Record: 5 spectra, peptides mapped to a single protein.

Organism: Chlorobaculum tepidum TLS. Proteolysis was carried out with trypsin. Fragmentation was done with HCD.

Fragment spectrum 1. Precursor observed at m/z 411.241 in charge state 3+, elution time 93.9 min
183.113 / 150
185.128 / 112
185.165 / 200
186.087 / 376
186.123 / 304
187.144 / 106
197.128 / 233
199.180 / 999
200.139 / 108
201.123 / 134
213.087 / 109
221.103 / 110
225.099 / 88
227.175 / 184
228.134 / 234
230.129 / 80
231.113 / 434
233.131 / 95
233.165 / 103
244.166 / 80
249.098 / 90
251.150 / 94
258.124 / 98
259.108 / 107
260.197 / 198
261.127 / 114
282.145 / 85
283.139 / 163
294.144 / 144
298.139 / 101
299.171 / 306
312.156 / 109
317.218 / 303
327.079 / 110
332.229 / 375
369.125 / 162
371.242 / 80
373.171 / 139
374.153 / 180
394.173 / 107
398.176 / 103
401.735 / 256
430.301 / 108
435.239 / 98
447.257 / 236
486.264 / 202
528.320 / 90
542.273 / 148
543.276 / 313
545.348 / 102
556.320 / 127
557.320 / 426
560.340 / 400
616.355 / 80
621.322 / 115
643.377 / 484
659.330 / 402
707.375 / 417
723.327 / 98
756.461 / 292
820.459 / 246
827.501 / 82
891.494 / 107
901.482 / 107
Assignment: LINAIM[Oxidation]LDGKK
Conf.: secure
Ions assigned:
183.113 / 150 (unassigned)
185.128 / 112 (unassigned)
185.165 / 200 (unassigned)
186.087 / 376 (unassigned)
186.123 / 304 (unassigned)
187.144 / 106 (unassigned)
197.128 / 233 (unassigned)
199.180 / 999 (a2)
200.139 / 108 (unassigned)
201.123 / 134 (unassigned)
213.087 / 109 (unassigned)
221.103 / 110 (unassigned)
225.099 / 88 (unassigned)
227.175 / 184 (b2)
228.134 / 234 (unassigned)
230.129 / 80 (unassigned)
231.113 / 434 (unassigned)
233.131 / 95 (unassigned)
233.165 / 103 (unassigned)
244.166 / 80 (unassigned)
249.098 / 90 (unassigned)
251.150 / 94 (unassigned)
258.124 / 98 (unassigned)
259.108 / 107 (unassigned)
260.197 / 198 (unassigned)
261.127 / 114 (unassigned)
282.145 / 85 (unassigned)
283.139 / 163 (unassigned)
294.144 / 144 (unassigned)
298.139 / 101 (unassigned)
299.171 / 306 (internal-INA)
312.156 / 109 (unassigned)
317.218 / 303 (unassigned)
327.079 / 110 (unassigned)
332.229 / 375 (y3)
369.125 / 162 (unassigned)
371.242 / 80 (unassigned)
373.171 / 139 (unassigned)
374.153 / 180 (unassigned)
394.173 / 107 (unassigned)
398.176 / 103 (unassigned)
401.735 / 256 (unassigned)
430.301 / 108 (unassigned)
435.239 / 98 (unassigned)
447.257 / 236 (y4)
486.264 / 202 (unassigned)
528.320 / 90 (unassigned)
542.273 / 148 (unassigned)
543.276 / 313 (unassigned)
545.348 / 102 (unassigned)
556.320 / 127 (unassigned)
557.320 / 426 (unassigned)
560.340 / 400 (y5)
616.355 / 80 (precursor++)
621.322 / 115 (unassigned)
643.377 / 484 (y6-CH4SO)
659.330 / 402 (unassigned)
707.375 / 417 (y6)
723.327 / 98 (unassigned)
756.461 / 292 (y7-CH4SO)
820.459 / 246 (y7)
827.501 / 82 (y8-CH4SO)
891.494 / 107 (y8)
901.482 / 107 (unassigned)

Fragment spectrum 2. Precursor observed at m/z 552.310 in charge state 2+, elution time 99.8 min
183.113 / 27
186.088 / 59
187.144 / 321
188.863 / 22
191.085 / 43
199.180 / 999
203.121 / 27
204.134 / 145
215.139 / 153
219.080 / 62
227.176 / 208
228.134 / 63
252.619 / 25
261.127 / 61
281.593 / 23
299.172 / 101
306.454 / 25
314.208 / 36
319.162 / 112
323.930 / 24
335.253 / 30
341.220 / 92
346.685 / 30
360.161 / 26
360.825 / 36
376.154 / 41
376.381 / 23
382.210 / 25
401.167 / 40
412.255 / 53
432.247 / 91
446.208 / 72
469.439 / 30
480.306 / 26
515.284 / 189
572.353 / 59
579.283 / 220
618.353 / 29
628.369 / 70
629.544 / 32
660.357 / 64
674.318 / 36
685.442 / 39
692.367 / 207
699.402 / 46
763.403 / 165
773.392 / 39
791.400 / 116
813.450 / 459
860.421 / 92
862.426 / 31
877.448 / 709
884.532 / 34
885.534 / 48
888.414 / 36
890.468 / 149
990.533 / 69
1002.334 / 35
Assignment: LINAIM[Oxidation]LDGK
Conf.: secure
Ions assigned:
183.113 / 27 (unassigned)
186.088 / 59 (internal-NA)
187.144 / 321 (unassigned)
188.863 / 22 (unassigned)
191.085 / 43 (unassigned)
199.180 / 999 (a2)
203.121 / 27 (unassigned)
204.134 / 145 (y2)
215.139 / 153 (unassigned)
219.080 / 62 (unassigned)
227.176 / 208 (b2)
228.134 / 63 (internal-IN)
252.619 / 25 (unassigned)
261.127 / 61 (internal-IM[Oxidation])
281.593 / 23 (unassigned)
299.172 / 101 (internal-INA)
306.454 / 25 (unassigned)
314.208 / 36 (unassigned)
319.162 / 112 (y3)
323.930 / 24 (unassigned)
335.253 / 30 (unassigned)
341.220 / 92 (b3)
346.685 / 30 (y6++)
360.161 / 26 (unassigned)
360.825 / 36 (unassigned)
376.154 / 41 (internal-M[Oxidation]LD)
376.381 / 23 (unassigned)
382.210 / 25 (y7++)
401.167 / 40 (unassigned)
412.255 / 53 (b4)
432.247 / 91 (y4)
446.208 / 72 (internal-NAIM[Oxidation])
469.439 / 30 (unassigned)
480.306 / 26 (unassigned)
515.284 / 189 (y5-CH4SO)
572.353 / 59 (unassigned)
579.283 / 220 (y5)
618.353 / 29 (unassigned)
628.369 / 70 (y6-CH4SO)
629.544 / 32 (unassigned)
660.357 / 64 (unassigned)
674.318 / 36 (unassigned)
685.442 / 39 (unassigned)
692.367 / 207 (y6)
699.402 / 46 (y7-CH4SO)
763.403 / 165 (y7)
773.392 / 39 (unassigned)
791.400 / 116 (unassigned)
813.450 / 459 (y8-CH4SO)
860.421 / 92 (y8-NH3)
862.426 / 31 (unassigned)
877.448 / 709 (y8)
884.532 / 34 (unassigned)
885.534 / 48 (unassigned)
888.414 / 36 (unassigned)
890.468 / 149 (unassigned)
990.533 / 69 (y9)
1002.334 / 35 (unassigned)
Further peaks fit a co-eluting peptide: TLVMAEEALK (2+, m/z 552.80): 215.139: b2; 314.208: b3; 660.357: y6; 791.400: y7; 890.468: y8

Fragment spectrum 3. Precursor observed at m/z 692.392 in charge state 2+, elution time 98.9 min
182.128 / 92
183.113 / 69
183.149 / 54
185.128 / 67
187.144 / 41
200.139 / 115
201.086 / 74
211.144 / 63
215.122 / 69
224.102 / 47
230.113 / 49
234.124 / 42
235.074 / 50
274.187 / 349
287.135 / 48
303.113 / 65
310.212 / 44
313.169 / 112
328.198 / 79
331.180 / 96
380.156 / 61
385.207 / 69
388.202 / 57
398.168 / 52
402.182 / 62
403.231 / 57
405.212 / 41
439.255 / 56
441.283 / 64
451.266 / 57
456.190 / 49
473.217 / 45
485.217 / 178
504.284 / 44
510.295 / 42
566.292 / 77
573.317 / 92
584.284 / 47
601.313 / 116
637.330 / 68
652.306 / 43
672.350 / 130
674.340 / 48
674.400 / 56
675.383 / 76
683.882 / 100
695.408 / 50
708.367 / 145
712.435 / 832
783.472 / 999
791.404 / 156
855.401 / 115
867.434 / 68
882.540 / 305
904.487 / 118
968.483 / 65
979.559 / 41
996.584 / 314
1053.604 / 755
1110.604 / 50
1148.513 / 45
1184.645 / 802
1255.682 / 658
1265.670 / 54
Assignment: KAMGNVAPLVEVR
Conf.: secure
Ions assigned:
182.128 / 92 (b2-H2O)
183.113 / 69 (b2-NH3)
183.149 / 54 (internal-PL-CO)
185.128 / 67 (unassigned)
187.144 / 41 (unassigned)
200.139 / 115 (b2)
201.086 / 74 (unassigned)
211.144 / 63 (internal-PL)
215.122 / 69 (unassigned)
224.102 / 47 (unassigned)
230.113 / 49 (unassigned)
234.124 / 42 (unassigned)
235.074 / 50 (unassigned)
274.187 / 349 (y2)
287.135 / 48 (unassigned)
303.113 / 65 (internal-MGN)
310.212 / 44 (internal-PLV)
313.169 / 112 (b3-H2O)
328.198 / 79 (unassigned)
331.180 / 96 (b3)
380.156 / 61 (unassigned)
385.207 / 69 (b8++)
388.202 / 57 (b4)
398.168 / 52 (unassigned)
402.182 / 62 (internal-MGNV)
403.231 / 57 (y3)
405.212 / 41 (unassigned)
439.255 / 56 (internal-PLVE)
441.283 / 64 (unassigned)
451.266 / 57 (unassigned)
456.190 / 49 (unassigned)
473.217 / 45 (unassigned)
485.217 / 178 (b5-NH3)
504.284 / 44 (unassigned)
510.295 / 42 (unassigned)
566.292 / 77 (unassigned)
573.317 / 92 (a6)
584.284 / 47 (b6-NH3)
601.313 / 116 (b6)
637.330 / 68 (unassigned)
652.306 / 43 (unassigned)
672.350 / 130 (b7)
674.340 / 48 (unassigned)
674.400 / 56 (unassigned)
675.383 / 76 (unassigned)
683.882 / 100 (precursor-NH3++)
695.408 / 50 (y6-NH3)
708.367 / 145 (unassigned)
712.435 / 832 (y6)
783.472 / 999 (y7)
791.404 / 156 (unassigned)
855.401 / 115 (unassigned)
867.434 / 68 (unassigned)
882.540 / 305 (y8)
904.487 / 118 (unassigned)
968.483 / 65 (unassigned)
979.559 / 41 (y9-NH3)
996.584 / 314 (y9)
1053.604 / 755 (y10)
1110.604 / 50 (b11)
1148.513 / 45 (unassigned)
1184.645 / 802 (y11)
1255.682 / 658 (y12)
1265.670 / 54 (unassigned)

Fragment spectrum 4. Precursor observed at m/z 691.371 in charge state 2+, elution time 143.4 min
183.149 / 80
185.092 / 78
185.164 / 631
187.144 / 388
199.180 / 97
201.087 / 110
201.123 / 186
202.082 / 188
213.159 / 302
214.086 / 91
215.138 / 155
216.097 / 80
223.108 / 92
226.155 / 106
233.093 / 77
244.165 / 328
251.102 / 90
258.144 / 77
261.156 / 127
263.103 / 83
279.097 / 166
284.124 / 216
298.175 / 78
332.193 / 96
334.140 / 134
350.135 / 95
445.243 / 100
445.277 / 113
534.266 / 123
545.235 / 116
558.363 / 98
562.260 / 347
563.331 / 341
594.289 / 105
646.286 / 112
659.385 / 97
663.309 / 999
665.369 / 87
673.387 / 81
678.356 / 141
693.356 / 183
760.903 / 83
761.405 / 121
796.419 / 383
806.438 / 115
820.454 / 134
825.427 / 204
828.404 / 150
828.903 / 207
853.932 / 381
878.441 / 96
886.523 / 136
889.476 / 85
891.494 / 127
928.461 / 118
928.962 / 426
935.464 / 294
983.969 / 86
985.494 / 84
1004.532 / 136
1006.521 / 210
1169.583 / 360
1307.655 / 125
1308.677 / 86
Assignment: IVYDAFDIIANK
Conf.: secure
Ions assigned:
183.149 / 80 (unassigned)
185.092 / 78 (unassigned)
185.164 / 631 (a2)
187.144 / 388 (unassigned)
199.180 / 97 (unassigned)
201.087 / 110 (unassigned)
201.123 / 186 (unassigned)
202.082 / 188 (unassigned)
213.159 / 302 (b2)
214.086 / 91 (unassigned)
215.138 / 155 (unassigned)
216.097 / 80 (unassigned)
223.108 / 92 (unassigned)
226.155 / 106 (unassigned)
233.093 / 77 (unassigned)
244.165 / 328 (unassigned)
251.102 / 90 (unassigned)
258.144 / 77 (unassigned)
261.156 / 127 (y2)
263.103 / 83 (unassigned)
279.097 / 166 (unassigned)
284.124 / 216 (unassigned)
298.175 / 78 (unassigned)
332.193 / 96 (y3)
334.140 / 134 (internal-DAF)
350.135 / 95 (internal-YDA)
445.243 / 100 (unassigned)
445.277 / 113 (y4)
534.266 / 123 (unassigned)
545.235 / 116 (unassigned)
558.363 / 98 (y5)
562.260 / 347 (unassigned)
563.331 / 341 (unassigned)
594.289 / 105 (unassigned)
646.286 / 112 (unassigned)
659.385 / 97 (unassigned)
663.309 / 999 (unassigned)
665.369 / 87 (unassigned)
673.387 / 81 (y6)
678.356 / 141 (unassigned)
693.356 / 183 (unassigned)
760.903 / 83 (unassigned)
761.405 / 121 (unassigned)
796.419 / 383 (unassigned)
806.438 / 115 (unassigned)
820.454 / 134 (y7)
825.427 / 204 (unassigned)
828.404 / 150 (unassigned)
828.903 / 207 (unassigned)
853.932 / 381 (unassigned)
878.441 / 96 (unassigned)
886.523 / 136 (unassigned)
889.476 / 85 (unassigned)
891.494 / 127 (y8)
928.461 / 118 (unassigned)
928.962 / 426 (unassigned)
935.464 / 294 (unassigned)
983.969 / 86 (unassigned)
985.494 / 84 (unassigned)
1004.532 / 136 (unassigned)
1006.521 / 210 (y9)
1169.583 / 360 (y10)
1307.655 / 125 (unassigned)
1308.677 / 86 (unassigned)

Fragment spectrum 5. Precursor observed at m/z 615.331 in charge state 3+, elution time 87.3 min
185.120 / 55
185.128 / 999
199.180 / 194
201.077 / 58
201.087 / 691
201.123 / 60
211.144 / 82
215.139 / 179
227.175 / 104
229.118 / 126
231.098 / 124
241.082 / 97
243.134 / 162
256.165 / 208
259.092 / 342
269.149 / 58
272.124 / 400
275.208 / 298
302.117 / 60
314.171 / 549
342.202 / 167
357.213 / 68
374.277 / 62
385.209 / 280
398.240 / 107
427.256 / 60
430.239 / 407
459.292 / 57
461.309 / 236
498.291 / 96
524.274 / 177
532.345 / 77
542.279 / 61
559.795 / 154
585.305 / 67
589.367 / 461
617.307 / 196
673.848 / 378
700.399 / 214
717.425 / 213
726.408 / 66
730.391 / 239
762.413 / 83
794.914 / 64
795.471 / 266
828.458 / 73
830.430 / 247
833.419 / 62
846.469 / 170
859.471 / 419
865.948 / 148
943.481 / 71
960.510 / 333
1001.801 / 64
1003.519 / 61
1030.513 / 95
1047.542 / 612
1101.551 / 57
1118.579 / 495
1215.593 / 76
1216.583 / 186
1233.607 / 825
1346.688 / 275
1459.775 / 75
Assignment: LAAELLDASNEQGASVKK
Conf.: secure
Ions assigned:
185.120 / 55 (unassigned)
185.128 / 999 (b2)
199.180 / 194 (internal-LL-CO)
201.077 / 58 (unassigned)
201.087 / 691 (internal-AE)
201.123 / 60 (internal-LD-CO)
211.144 / 82 (unassigned)
215.139 / 179 (internal-EL-CO)
227.175 / 104 (internal-LL)
229.118 / 126 (internal-LD)
231.098 / 124 (unassigned)
241.082 / 97 (unassigned)
243.134 / 162 (internal-EL)
256.165 / 208 (b3)
259.092 / 342 (unassigned)
269.149 / 58 (unassigned)
272.124 / 400 (internal-AAE)
275.208 / 298 (y2)
302.117 / 60 (unassigned)
314.171 / 549 (internal-AEL)
342.202 / 167 (internal-LLD)
357.213 / 68 (a4)
374.277 / 62 (y3)
385.209 / 280 (b4)
398.240 / 107 (unassigned)
427.256 / 60 (internal-AELL)
430.239 / 407 (unassigned)
459.292 / 57 (unassigned)
461.309 / 236 (y4)
498.291 / 96 (b5)
524.274 / 177 (y10++)
532.345 / 77 (y5)
542.279 / 61 (unassigned)
559.795 / 154 (y11++)
585.305 / 67 (unassigned)
589.367 / 461 (y6)
617.307 / 196 (y12++)
673.848 / 378 (y13++)
700.399 / 214 (y7-NH3)
717.425 / 213 (y7)
726.408 / 66 (b7)
730.391 / 239 (y14++)
762.413 / 83 (unassigned)
794.914 / 64 (y15++)
795.471 / 266 (unassigned)
828.458 / 73 (y8-H2O)
830.430 / 247 (y16++)
833.419 / 62 (unassigned)
846.469 / 170 (y8)
859.471 / 419 (unassigned)
865.948 / 148 (y17++)
943.481 / 71 (y9-NH3)
960.510 / 333 (y9)
1001.801 / 64 (unassigned)
1003.519 / 61 (unassigned)
1030.513 / 95 (y10-NH3)
1047.542 / 612 (y10)
1101.551 / 57 (y11-NH3)
1118.579 / 495 (y11)
1215.593 / 76 (y12-H2O)
1216.583 / 186 (y12-NH3)
1233.607 / 825 (y12)
1346.688 / 275 (y13)
1459.775 / 75 (y14)

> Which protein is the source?
Small ribosomal subunit protein uS7 (rpsG, P59060).

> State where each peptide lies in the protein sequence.
LINAIMLDGK (25-34), LINAIMLDGKK (25-35), IVYDAFDIIANK (41-52), KAMGNVAPLVEVR (64-76), LAAELLDASNEQGASVKK (120-137).

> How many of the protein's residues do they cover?
Together they cover 54 out of 156 residues (35%).